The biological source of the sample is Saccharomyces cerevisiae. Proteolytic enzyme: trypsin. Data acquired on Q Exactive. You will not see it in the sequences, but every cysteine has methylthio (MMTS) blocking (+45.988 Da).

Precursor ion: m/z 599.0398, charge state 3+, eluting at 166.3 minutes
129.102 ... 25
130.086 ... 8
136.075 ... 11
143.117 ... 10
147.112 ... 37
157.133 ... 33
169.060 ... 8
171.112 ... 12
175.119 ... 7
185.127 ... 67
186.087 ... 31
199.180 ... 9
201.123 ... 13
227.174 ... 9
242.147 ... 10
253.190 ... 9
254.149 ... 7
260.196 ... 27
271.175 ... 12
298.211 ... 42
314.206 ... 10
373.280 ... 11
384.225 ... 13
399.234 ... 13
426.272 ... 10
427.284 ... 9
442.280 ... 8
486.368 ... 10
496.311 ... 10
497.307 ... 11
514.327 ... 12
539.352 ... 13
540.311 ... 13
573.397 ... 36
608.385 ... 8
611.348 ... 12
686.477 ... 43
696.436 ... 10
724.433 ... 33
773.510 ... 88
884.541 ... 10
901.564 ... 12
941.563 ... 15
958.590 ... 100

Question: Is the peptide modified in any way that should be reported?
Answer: Modifications to report: none.

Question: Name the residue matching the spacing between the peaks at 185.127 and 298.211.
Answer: The spacing of 113.084 matches leucine or isoleucine (L/I), whose residue mass is 113.084.

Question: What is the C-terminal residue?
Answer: It is lysine (K).

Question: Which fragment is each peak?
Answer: 147.11 -> y(1) +K, 260.20 -> y(2) +L, 373.28 -> y(3) +L, 486.37 -> y(4) +L, 573.40 -> y(5) +S, 686.48 -> y(6) +L, 773.51 -> y(7) +S, 901.56 -> y(8) +Q, 958.59 -> y(9) +G, 185.13 -> b(2) +IA, 298.21 -> b(3) +I, 539.35 -> b(6) +LGA, 724.43 -> b(9) +AGG, 129.10 -> y(1)-H2O, 130.09 -> y(1)-NH3, 884.54 -> y(8)-NH3, 442.28 -> y(8)-H2O 2+, 941.56 -> y(9)-NH3, 157.13 -> a(2), 696.44 -> a(9), 143.12 -> int. LG-CO, 171.11 -> int. LG, 186.09 -> int. GQ, 199.18 -> int. IL-CO, 201.12 -> int. SL, 227.17 -> int. IL, 242.15 -> int. LGA, 314.21 -> int. LSL

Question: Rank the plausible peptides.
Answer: IAILGAAGGIGQSLSLLLK
Reliability: near certain
Other candidates: none found

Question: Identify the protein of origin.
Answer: Malate dehydrogenase, cytoplasmic (MDH2, P22133), residues 16 to 34.